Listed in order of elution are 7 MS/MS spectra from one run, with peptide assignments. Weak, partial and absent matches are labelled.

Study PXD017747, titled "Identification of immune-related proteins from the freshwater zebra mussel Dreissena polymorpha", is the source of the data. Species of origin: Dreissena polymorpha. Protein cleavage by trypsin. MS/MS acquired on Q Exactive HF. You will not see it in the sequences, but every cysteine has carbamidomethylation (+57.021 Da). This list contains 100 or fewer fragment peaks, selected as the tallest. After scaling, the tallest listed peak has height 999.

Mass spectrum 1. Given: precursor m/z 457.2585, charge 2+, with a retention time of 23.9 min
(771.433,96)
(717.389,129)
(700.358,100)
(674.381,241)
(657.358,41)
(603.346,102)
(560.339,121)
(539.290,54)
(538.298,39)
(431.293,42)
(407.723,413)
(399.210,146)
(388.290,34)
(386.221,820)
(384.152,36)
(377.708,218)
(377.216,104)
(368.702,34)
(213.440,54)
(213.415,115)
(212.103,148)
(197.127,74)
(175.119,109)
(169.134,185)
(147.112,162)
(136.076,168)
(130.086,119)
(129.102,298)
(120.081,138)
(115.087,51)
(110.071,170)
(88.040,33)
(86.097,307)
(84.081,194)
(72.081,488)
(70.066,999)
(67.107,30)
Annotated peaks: 147.112 [y(1)] | 431.293 [y(3)] | 603.346 [y(5)] | 717.389 [y(6)] | 407.723 [y(7)++] | 197.127 [b(2)] | 129.102 [y(1)-H2O] | 130.086 [y(1)-NH3] | 700.358 [y(6)-NH3] | 399.210 [y(7)-NH3++] | 169.134 [a(2)] | 212.103 [internal-PN] | 384.152 [internal-PNGD] | 70.066 [immonium P] | 72.081 [immonium V] | 84.081 [immonium K-NH3] | 86.097 [immonium L/I] | 88.040 [immonium D]
Leading candidate: VPNGDK(carb)LK
Confidence in the match: uncertain
Could also be: (carb)-VPNGDKLK (outside chance)
These differ only in where the modification sits.

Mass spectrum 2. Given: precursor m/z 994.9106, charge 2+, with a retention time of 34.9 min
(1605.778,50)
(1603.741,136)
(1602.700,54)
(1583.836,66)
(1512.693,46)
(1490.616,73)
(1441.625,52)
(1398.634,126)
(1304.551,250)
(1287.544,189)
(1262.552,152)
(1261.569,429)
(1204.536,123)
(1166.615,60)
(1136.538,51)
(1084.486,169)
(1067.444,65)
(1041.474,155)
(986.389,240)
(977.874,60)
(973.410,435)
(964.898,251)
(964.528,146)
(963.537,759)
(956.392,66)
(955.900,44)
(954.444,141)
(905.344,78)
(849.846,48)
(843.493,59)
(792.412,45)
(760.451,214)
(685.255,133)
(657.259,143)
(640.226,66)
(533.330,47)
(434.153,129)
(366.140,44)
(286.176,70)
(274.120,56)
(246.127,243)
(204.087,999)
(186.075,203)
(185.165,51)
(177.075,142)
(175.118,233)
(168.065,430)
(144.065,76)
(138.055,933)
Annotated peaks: no ion series assigned
Leading candidate: unassigned

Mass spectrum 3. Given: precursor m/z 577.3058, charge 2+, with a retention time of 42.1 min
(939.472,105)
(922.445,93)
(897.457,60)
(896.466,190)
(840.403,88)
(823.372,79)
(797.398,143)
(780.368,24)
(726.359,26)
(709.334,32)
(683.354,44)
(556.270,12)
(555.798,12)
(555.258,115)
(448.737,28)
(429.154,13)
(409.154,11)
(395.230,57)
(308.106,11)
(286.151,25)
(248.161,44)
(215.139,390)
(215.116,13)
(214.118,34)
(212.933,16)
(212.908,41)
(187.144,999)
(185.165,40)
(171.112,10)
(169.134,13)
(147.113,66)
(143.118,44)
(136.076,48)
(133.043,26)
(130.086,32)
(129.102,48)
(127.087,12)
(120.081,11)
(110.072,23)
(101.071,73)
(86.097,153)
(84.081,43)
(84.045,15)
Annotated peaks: 147.113 [y(1)] | 248.161 [y(2)] | 395.230 [y(3)] | 555.258 [y(4)] | 726.359 [y(5)] | 840.403 [y(6)] | 939.472 [y(7)] | 215.139 [b(2)] | 129.102 [y(1)-H2O] | 130.086 [y(1)-NH3] | 709.334 [y(5)-NH3] | 823.372 [y(6)-NH3] | 922.445 [y(7)-NH3] | 187.144 [a(2)] | 214.118 [internal-VN] | 286.151 [internal-NK(carb)] | 308.106 [internal-CF] | 409.154 [internal-CFT] | 84.081 [immonium K-NH3] | 86.097 [immonium L/I] | 120.081 [immonium F] | 133.043 [immonium C(cam)]
Leading candidate: TLVNK(carb)CFTK
Confidence in the match: probable
Chemical formula: C50H84N14O15S
Species: Dreissena polymorpha
Order not shown by the fragments: T1-L2

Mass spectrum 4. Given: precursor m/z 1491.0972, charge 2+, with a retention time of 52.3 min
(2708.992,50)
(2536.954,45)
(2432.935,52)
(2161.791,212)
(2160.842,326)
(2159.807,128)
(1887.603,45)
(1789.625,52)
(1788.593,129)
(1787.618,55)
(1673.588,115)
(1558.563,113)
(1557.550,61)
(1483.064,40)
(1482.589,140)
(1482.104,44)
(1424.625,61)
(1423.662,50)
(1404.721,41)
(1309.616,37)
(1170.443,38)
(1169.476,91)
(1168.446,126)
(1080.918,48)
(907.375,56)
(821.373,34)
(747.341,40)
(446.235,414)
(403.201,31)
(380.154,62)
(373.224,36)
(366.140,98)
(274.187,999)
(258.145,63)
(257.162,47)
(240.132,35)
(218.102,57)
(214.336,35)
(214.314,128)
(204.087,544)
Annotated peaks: 274.187 [y(2)] | 446.235 [y(4)] | 747.341 [y(6)] | 907.375 [y(7)] | 1168.446 [y(9)] | 1558.563 [y(12)] | 1673.588 [y(13)] | 1788.593 [y(14)] | 2160.842 [y(17)] | 1080.918 [y(17)++] | 2432.935 [y(20)] | 258.145 [b(3)] | 821.373 [b(8)] | 1423.662 [b(13)] | 257.162 [y(2)-NH3] | 240.132 [b(3)-H2O] | 403.201 [b(4)-H2O] | 1482.104 [precursor-H2O++] | 1482.589 [precursor-NH3++] | 373.224 [internal-PFK]
Leading candidate: GVTYQSGQPFKDDCN(deam)DCTCWDGDVR
Confidence in the match: uncertain

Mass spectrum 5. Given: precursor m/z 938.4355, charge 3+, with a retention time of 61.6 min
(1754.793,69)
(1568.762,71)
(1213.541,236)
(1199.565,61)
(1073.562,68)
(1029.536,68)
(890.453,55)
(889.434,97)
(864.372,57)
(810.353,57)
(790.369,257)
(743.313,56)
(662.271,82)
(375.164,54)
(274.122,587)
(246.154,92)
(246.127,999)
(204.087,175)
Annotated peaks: 662.271 [y(5)] | 790.369 [y(6)] | 889.434 [y(7)] | 1073.562 [y(9)] | 1568.762 [y(13)] | 1213.541 [y(20)++] | 274.122 [b(2)] | 246.127 [a(2)] | 375.164 [internal-PYN]
Leading candidate: CIIPYNCHADFGQYALVKNEEDR with an M+1 precursor
Confidence in the match: probable
Chemical formula: C122H182N34O39S2
Species: Dreissena polymorpha
Order not shown by the fragments: C1-I2, P4-D10, F11-Y14, A15-L16, N19-R23

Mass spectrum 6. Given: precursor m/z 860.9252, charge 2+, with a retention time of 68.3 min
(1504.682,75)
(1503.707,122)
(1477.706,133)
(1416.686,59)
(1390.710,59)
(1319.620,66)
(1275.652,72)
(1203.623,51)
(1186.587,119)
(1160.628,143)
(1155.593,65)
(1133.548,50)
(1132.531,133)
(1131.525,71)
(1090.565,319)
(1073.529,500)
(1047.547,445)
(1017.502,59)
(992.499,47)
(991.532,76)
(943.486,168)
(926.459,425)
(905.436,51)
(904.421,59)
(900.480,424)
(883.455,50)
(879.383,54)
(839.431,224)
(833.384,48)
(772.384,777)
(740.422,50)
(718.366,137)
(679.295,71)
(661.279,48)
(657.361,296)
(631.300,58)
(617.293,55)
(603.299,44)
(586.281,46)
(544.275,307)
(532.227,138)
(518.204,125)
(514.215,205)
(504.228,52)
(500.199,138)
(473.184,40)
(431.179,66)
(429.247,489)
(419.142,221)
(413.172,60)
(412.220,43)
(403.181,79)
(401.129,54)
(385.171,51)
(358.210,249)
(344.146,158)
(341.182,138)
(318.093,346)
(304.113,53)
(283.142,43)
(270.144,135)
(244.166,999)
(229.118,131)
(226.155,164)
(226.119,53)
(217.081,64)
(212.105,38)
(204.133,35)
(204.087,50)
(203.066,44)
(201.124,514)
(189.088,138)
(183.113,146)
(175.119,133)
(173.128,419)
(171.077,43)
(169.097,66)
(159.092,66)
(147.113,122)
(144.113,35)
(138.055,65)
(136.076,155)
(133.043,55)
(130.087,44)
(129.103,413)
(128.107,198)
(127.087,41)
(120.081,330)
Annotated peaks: 147.113 [y(1)] | 244.166 [y(2)] | 358.210 [y(3)] | 429.247 [y(4)] | 544.275 [y(5)] | 657.361 [y(6)] | 772.384 [y(7)] | 943.486 [y(8)] | 1090.565 [y(9)] | 1203.623 [y(10)] | 201.124 [b(2)] | 403.181 [b(4)] | 518.204 [b(5)] | 631.300 [b(6)] | 1477.706 [b(13)] | 129.103 [y(1)-H2O] | 130.087 [y(1)-NH3] | 226.155 [y(2)-H2O] | 341.182 [y(3)-NH3] | 412.220 [y(4)-NH3] | 926.459 [y(8)-NH3] | 1073.529 [y(9)-NH3] | 1416.686 [y(12)-NH3] | 1503.707 [y(13)-NH3] | 183.113 [b(2)-H2O] | 270.144 [b(3)-H2O] | 385.171 [b(4)-H2O] | 500.199 [b(5)-H2O] | 173.128 [a(2)] | 603.299 [a(6)] | 171.077 [internal-TS-H2O] | 189.088 [internal-TS] | 203.066 [internal-SD] | 212.105 [internal-NP] | 229.118 [internal-DL] | 283.142 [internal-ANP] | 304.113 [internal-TSD] | 318.093 [internal-SDD] | 344.146 [internal-DDL] | 419.142 [internal-TSDD] | 431.179 [internal-SDDL] | 120.081 [immonium F]
Leading candidate: VTSDDLFK(carb)DIDANPK
Confidence in the match: probable
Chemical formula: C74H117N19O28
Species: Dreissena polymorpha
Order not shown by the fragments: V1-T2, S3-D4

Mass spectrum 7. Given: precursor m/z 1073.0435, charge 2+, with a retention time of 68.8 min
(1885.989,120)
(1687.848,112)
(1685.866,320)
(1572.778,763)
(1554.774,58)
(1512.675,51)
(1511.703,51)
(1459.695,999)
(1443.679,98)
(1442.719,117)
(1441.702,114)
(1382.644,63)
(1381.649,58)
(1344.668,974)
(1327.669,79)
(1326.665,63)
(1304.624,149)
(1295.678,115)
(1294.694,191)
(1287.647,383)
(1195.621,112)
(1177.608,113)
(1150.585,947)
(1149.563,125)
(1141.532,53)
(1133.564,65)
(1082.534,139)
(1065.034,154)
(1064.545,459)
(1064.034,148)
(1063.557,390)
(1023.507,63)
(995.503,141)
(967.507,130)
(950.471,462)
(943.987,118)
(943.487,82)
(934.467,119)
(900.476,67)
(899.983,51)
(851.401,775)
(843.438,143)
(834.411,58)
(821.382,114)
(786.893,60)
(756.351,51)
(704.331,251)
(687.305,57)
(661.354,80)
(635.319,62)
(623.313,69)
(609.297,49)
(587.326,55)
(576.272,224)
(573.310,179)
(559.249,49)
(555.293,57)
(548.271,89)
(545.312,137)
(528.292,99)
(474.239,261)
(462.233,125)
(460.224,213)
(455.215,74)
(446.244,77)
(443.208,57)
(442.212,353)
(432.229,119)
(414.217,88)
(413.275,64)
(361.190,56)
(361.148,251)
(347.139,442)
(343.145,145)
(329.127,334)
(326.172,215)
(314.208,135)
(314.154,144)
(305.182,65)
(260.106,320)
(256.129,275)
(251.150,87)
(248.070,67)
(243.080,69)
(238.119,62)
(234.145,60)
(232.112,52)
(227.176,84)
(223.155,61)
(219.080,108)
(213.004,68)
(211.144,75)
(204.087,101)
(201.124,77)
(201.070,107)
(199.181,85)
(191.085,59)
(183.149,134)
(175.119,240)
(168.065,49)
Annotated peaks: 175.119 [y(1)] | 361.190 [y(3)] | 462.233 [y(4)] | 576.272 [y(5)] | 704.331 [y(6)] | 851.401 [y(7)] | 950.471 [y(8)] | 1063.557 [y(9)] | 1150.585 [y(10)] | 1287.647 [y(11)] | 1344.668 [y(12)] | 1459.695 [y(13)] | 1572.778 [y(14)] | 786.893 [y(14)++] | 1685.866 [y(15)] | 843.438 [y(15)++] | 899.983 [y(16)++] | 1885.989 [y(17)] | 943.487 [y(17)++] | 1023.507 [y(18)++] | 260.106 [b(2)] | 347.139 [b(3)] | 460.224 [b(4)] | 573.310 [b(5)] | 995.503 [b(9)] | 1082.534 [b(10)] | 1195.621 [b(11)] | 1294.694 [b(12)] | 559.249 [y(5)-NH3] | 687.305 [y(6)-NH3] | 1133.564 [y(10)-NH3] | 635.319 [y(11)-H2O++] | 1326.665 [y(12)-H2O] | 1441.702 [y(13)-H2O] | 1554.774 [y(14)-H2O] | 329.127 [b(3)-H2O] | 442.212 [b(4)-H2O] | 555.293 [b(5)-H2O] | 1177.608 [b(11)-H2O] | 232.112 [a(2)] | 432.229 [a(4)] | 545.312 [a(5)] | 967.507 [a(9)] | 1064.034 [precursor-H2O++] | 1064.545 [precursor-NH3++] | 199.181 [internal-LL-CO] | 201.124 [internal-SL] | 227.176 [internal-LL] | 248.070 [internal-CS] | 314.208 [internal-SLL] | 474.239 [internal-CSLL] | 943.987 [y(17)++ isotope] | 1327.669 [y(12)-H2O isotope]
Leading candidate: VCSLLLDGHSLVFQNTGER
Confidence in the match: favoured